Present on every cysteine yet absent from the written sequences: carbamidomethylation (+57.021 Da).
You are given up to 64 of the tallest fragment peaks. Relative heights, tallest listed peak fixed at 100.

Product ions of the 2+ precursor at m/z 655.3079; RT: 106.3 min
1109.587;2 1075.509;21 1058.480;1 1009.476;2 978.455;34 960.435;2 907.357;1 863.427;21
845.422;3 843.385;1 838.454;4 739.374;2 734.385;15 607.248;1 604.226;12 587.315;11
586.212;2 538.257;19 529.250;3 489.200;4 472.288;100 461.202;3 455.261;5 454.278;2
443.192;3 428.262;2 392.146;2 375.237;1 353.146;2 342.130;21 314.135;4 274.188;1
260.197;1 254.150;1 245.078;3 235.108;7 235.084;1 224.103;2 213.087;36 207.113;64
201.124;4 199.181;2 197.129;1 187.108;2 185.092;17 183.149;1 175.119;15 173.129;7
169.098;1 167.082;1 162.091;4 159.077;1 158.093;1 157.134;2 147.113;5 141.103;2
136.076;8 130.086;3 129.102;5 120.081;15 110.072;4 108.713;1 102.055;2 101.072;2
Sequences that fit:
* SFPDEFDPTVR (confidence 0.99)
Mods: none
Precursor mass error: +2.0 ppm
Share of listed intensity explained: 86%
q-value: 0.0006
Taxon: Caenorhabditis elegans
Neutral mass: 1308.601 Da
Order taken from the database: S1-F2
Ions assigned: E immonium 102.055; F immonium 120.081; y1-NH3+ 158.093; internal-TV-CO 173.129; y1+ 175.119; internal-PD-CO 185.092; internal-TV 201.124; a2+ 207.113; internal-PD 213.087; b2+ 235.108; internal-DE 245.078; y2+ 274.188; internal-DPT 314.135; internal-PDE 342.130; y3+ 375.237; internal-DEF 392.146; y4-H2O+ 454.278; y4-NH3+ 455.261; internal-FDPT 461.202; y4+ 472.288; internal-FPDE 489.200; y9-H2O++ 529.250; y9++ 538.257; y5+ 587.315; internal-PDEFD 604.226; y6+ 734.385; y7-H2O+ 845.422; y7+ 863.427; y8-H2O+ 960.435; y8+ 978.455; y9-NH3+ 1058.480; y9+ 1075.509

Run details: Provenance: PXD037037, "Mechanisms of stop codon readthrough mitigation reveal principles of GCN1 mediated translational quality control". Organisms in this study: Caenorhabditis elegans and Homo sapiens. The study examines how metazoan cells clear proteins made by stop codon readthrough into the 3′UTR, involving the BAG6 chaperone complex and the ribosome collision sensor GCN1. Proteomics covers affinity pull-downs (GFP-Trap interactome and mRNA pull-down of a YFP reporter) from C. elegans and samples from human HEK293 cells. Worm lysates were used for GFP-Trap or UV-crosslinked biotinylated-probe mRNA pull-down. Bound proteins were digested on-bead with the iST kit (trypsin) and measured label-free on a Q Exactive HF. The enzyme used for digestion was trypsin. The mass spectrometer used was Q Exactive HF, with HCD as the fragmentation method.